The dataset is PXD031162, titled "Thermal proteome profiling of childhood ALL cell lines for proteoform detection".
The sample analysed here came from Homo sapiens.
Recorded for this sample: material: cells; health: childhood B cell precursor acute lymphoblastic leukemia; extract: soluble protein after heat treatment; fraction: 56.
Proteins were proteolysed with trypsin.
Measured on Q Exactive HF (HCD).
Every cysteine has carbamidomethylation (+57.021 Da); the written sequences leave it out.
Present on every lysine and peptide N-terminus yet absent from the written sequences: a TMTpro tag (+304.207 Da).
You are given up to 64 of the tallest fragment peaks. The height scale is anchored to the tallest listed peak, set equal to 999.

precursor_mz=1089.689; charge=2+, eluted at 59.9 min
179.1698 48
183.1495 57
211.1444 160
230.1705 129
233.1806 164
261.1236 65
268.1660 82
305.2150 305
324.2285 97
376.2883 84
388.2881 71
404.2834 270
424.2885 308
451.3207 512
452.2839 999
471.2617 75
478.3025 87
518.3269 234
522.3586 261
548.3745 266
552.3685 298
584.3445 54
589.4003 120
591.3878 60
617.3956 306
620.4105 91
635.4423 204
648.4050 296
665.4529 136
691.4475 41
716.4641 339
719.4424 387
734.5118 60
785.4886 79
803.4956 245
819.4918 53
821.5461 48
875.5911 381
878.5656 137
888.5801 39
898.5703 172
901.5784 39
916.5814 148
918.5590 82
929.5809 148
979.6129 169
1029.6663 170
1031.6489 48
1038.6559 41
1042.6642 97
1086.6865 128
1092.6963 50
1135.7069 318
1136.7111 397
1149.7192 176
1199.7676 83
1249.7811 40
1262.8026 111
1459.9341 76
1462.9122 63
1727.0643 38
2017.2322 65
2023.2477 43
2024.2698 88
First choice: VNVVSILGITGSVLAK
Assignment confidence: secure
Other contenders: nothing close
Mods: only the fixed ones | Chemical formula: C87[13C]14H178N20[15N]4O27 | Calculated monoisotopic mass: 2177.3644 Da | Explained intensity: 43%
Labelled peaks:
| m/z | ion |
|---|---|
| 451.3207 | y1 |
| 522.3586 | y2 |
| 635.4423 | y3 |
| 734.5118 | y4 |
| 821.5461 | y5 |
| 878.5656 | y6 |
| 979.6129 | y7 |
| 1092.6963 | y8 |
| 1149.7192 | y9 |
| 1262.8026 | y10 |
| 1462.9122 | y12 |
| 404.2834 | b1 |
| 518.3269 | b2 |
| 617.3956 | b3 |
| 716.4641 | b4 |
| 803.4956 | b5 |
| 916.5814 | b6 |
| 1029.6663 | b7 |
| 1086.6865 | b8 |
| 1199.7676 | b9 |
| 785.4886 | b5-H2O |
| 898.5703 | b6-H2O |
| 376.2883 | a1 |
| 589.4003 | a3 |
| 888.5801 | a6 |
| 305.2150 | cleaved tag |